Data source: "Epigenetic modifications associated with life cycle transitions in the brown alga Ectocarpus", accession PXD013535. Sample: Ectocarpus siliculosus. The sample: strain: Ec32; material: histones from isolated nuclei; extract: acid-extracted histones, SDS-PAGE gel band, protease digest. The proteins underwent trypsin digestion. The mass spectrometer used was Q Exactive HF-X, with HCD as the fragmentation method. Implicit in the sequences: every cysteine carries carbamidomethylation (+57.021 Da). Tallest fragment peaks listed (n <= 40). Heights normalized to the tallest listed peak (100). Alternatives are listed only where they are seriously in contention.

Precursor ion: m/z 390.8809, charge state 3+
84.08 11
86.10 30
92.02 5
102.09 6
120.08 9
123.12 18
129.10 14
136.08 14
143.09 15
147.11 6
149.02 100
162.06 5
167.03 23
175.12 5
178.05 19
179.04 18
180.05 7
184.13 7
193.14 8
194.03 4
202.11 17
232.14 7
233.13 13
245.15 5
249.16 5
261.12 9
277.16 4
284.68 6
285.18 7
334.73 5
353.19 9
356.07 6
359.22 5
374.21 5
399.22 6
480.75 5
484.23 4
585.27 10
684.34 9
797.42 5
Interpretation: IPYLVTHDGR 99%
PTMs: none | Elemental formula: C53H83N15O15 | Mass error: +1.3 ppm | Share of listed intensity explained: 23% | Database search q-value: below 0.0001 | Protein match: 40S ribosomal protein S4 (Esi_0162_0045, D7FLZ5) | Protein's organism: Ectocarpus siliculosus | Observed mass: 1169.621 Da | Residues whose order the peaks leave open: H7-D8
Identified fragments: 86.10 is imm(L/I), 136.08 is imm(Y), 175.12 is y1, 232.14 is y2, 353.19 is y9^3, 374.21 is b3, 399.22 is y7^2, 480.75 is y8^2, 484.23 is y4, 585.27 is y5, 684.34 is y6, 797.42 is y7